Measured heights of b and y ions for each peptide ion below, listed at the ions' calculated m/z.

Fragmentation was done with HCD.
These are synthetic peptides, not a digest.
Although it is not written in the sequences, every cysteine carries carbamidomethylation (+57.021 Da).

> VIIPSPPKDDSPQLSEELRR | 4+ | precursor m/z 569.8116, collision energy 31
175.1190	3	y1+
213.1598	32	b2+
222.6557	1	y3++
287.1770	1	y4++
326.2438	3	b3+
376.5438	1	y9+++
515.7856	1	y8++
524.9374	1	y13+++
557.2883	9	y14+++
564.3120	3	y9++
573.3467	1	y4+
589.6392	100	y15+++
607.8280	9	y10++
618.6499	14	y16+++
651.0009	31	y17+++
665.3415	5	y11++
688.6955	25	y18+++
722.8550	6	y12++
726.3902	2	y19+++
786.9025	3	y13++
835.4288	20	y14++
883.9552	12	y15++
927.4713	10	y16++
975.9976	6	y17++

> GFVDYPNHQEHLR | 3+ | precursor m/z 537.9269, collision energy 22
175.1190	1	y1+
205.0972	25	b2+
288.2030	1	y2+
304.1656	9	b3+
410.2146	1	y6++
419.1925	4	b4+
425.2619	1	y3+
467.2361	1	y7++
515.7625	31	y8++
582.2559	3	b5+
597.2941	31	y9++
654.8076	94	y10++
682.3631	1	y5+
704.3419	100	y11++
1030.5177	1	y8+

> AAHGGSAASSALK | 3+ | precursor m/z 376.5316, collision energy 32
143.0815	7	b2+
147.1128	88	y1+
260.1969	48	y2+
280.1404	36	b3+
331.2340	25	y3+
394.1833	7	b5+
418.2660	49	y4+
481.2154	65	b6+
505.2980	100	y5+
552.2525	51	b7+
576.3351	35	y6+

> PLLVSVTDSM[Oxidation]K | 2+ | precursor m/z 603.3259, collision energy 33
147.1128	8	y1+
211.1441	100	b2+
294.1482	5	y2+
324.2282	60	b3+
381.1802	12	y3+
423.2966	11	b4+
496.2072	5	y4+
510.3286	3	b5+
597.2549	12	y5+
696.3232	8	y6+
783.3553	33	y7+
825.4716	1	b8+
882.4237	24	y8+
995.5078	26	y9+
1108.5918	6	y10+

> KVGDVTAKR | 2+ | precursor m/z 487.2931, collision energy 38
175.1190	100	y1+
228.1707	5	b2+
303.2139	4	y2+
373.7114	4	y7++
374.2510	4	y3+
475.2987	11	y4+
574.3671	37	y5+
689.3940	8	y6+
746.4155	100	y7+
845.4839	57	y8+

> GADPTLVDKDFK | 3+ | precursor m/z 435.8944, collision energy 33
129.0659	89	b2+
147.1128	28	y1+
244.0928	19	b3+
269.1552	1	y4++
294.1812	100	y2+
326.6687	3	y5++
341.1456	3	b4+
376.2029	6	y6++
409.2082	31	y3+
432.7449	6	y7++
483.2687	11	y8++
531.7951	44	y9++
537.3031	27	y4+
555.2773	1	b6+
589.3086	6	y10++
652.3301	40	y5+
654.3457	9	b7+
751.3985	73	y6+
864.4825	49	y7+
965.5302	41	y8+

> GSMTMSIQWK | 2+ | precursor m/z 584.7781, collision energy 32
145.0608	11	b2+
147.1128	26	y1+
276.1013	8	b3+
333.1921	63	y2+
377.1489	20	b4+
508.1894	2	b5+
512.7513	3	y8++
574.3348	23	y4+
661.3668	99	y5+
708.3055	3	b7+
792.4073	91	y6+
893.4550	100	y7+
1024.4955	12	y8+

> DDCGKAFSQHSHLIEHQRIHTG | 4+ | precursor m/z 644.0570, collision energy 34
177.0870	100	y2+
195.1152	5	y5+++
214.1186	7	y4++
231.0612	71	b2+
314.1459	35	y3+
391.0918	35	b3+
424.7279	42	y7++
427.2299	6	y4+
441.1765	5	b8++
448.1133	11	b4+
476.5883	9	y12+++
489.2492	23	y8++
522.2745	33	y13+++
545.7913	17	y9++
573.7353	9	b10++
576.2083	7	b5+
583.3311	33	y5+
593.9714	15	y15+++
602.3333	37	y10++
617.2513	16	b11++
642.9943	18	y16+++
647.2454	30	b6+
666.6733	29	y17+++
670.8627	48	y11++
685.7808	18	b12++
709.3716	17	y18+++
711.3896	59	y6+
714.3787	71	y12++
716.3327	26	b18+++
754.0274	8	b19+++
781.7223	21	y20+++
782.9082	39	y13++
794.3138	14	b7+
799.7137	17	b20+++
848.4485	48	y7+
863.3861	15	b15++
890.4535	29	y15++
963.9877	13	y16++
977.4911	36	y8+
999.5063	24	y17++
1009.4044	13	b9+
1090.5752	33	y9+
1203.6593	12	y10+

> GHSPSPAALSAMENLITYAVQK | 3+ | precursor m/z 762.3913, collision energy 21
147.1128	14	y1+
275.1714	11	y2+
374.2398	15	y3+
409.7114	18	b9++
445.2769	37	y4+
453.2274	9	b10++
554.2662	14	b12++
608.3402	37	y5+
618.7875	17	b13++
675.8090	17	b14++
709.3879	90	y6+
732.3510	100	b15++
734.3792	49	y13++
788.8931	50	b16++
790.9213	33	y14++
822.4720	77	y7+
920.9485	30	b18++
935.5560	14	y8+
976.4847	25	b11+
1006.0013	32	b20++
1049.5990	41	y9+
1070.0306	12	b21++
1178.6416	33	y10+
1309.6820	14	y11+

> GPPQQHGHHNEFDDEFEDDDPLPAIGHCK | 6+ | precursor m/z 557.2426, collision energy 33
147.1128	5	y1+
155.0815	22	b2+
252.1343	1	b3+
307.1435	14	y2+
331.5164	8	y9+++
380.1928	3	b4+
391.7025	56	y7++
444.2024	8	y3+
448.2446	8	y8++
494.5483	3	b13+++
496.7709	23	y9++
501.2238	28	y4+
508.2514	3	b5+
532.8907	10	b14+++
545.7499	5	b10++
554.2844	6	y10++
575.9048	4	b15+++
610.2712	10	b11++
611.7979	4	y11++
614.3079	18	y5+
645.3104	4	b6+
669.3113	12	y12++
683.8054	8	b12++
685.3450	16	y6+
733.8326	5	y13++
741.3189	11	b13++
782.3978	100	y7+
798.8323	54	b14++
839.3907	3	b8+
863.3536	46	b15++
895.4818	4	y8+
936.8879	6	b16++
976.4496	2	b9+
992.5346	8	y9+

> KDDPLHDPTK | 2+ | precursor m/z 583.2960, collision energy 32
147.1128	19	y1+
244.1292	12	b2+
248.1605	11	y2+
345.2133	100	y3+
359.1561	48	b3+
404.2216	7	y7++
460.2402	13	y4+
461.7351	6	y8++
597.2991	13	y5+
706.3519	12	b6+
807.4359	78	y7+
821.3788	82	b7+
922.4629	25	y8+
1019.4792	11	b9+
1037.4899	32	y9+

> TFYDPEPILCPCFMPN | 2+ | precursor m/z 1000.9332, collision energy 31
133.0608	5	y1+
230.1135	100	y2+
249.1234	10	b2+
361.1540	9	y3+
412.1867	1	b3+
527.2136	6	b4+
624.2664	1	b5+
753.3090	6	b6+
765.3058	9	y6+
925.3365	3	y7+
963.4458	6	b8+
1076.5299	5	b9+
1236.5605	6	b10+
1248.5574	1	y10+
1493.6439	1	b12+
1771.7528	1	b14+